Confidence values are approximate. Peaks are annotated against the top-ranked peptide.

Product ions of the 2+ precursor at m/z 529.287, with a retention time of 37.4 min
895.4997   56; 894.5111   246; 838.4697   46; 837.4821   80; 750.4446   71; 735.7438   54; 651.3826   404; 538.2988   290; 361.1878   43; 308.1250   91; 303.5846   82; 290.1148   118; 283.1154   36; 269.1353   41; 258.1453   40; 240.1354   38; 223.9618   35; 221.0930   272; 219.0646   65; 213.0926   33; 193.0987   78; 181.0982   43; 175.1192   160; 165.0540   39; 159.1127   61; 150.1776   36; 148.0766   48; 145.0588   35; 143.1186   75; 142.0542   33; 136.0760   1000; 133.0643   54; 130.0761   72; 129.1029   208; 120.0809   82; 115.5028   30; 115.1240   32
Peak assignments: {"175.1192": "y1", "538.2988": "y4", "651.3826": "y5", "750.4446": "y6", "837.4821": "y7", "894.5111": "y8", "221.0930": "b2", "308.1250": "b3", "290.1148": "b3-H2O", "193.0987": "a2", "136.0760": "immonium Y"}
Plausible peptides: {"YGSVLSYLR": "99%"}
Mods: none
Elemental formula: C49H76N12O14
Calculated mass: 1056.5604 Da
Intensity explained: 66%
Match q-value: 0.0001
Protein's organism: Pyrococcus furiosus

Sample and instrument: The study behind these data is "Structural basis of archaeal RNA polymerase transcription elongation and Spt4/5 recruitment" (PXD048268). Organism: Pyrococcus furiosus. Sample details: material: His-tag affinity eluate from cell lysate; genotype: His-tagged rpoD (RNA polymerase subunit D); treatment: pulldown bait: His-tagged RNA polymerase; time: 12 hours growth; medium: half-strength SME with yeast extract, peptone, pyruvate; setting: 95 °C, anaerobic. Protease used: trypsin. Spectrometer: Q Exactive HF.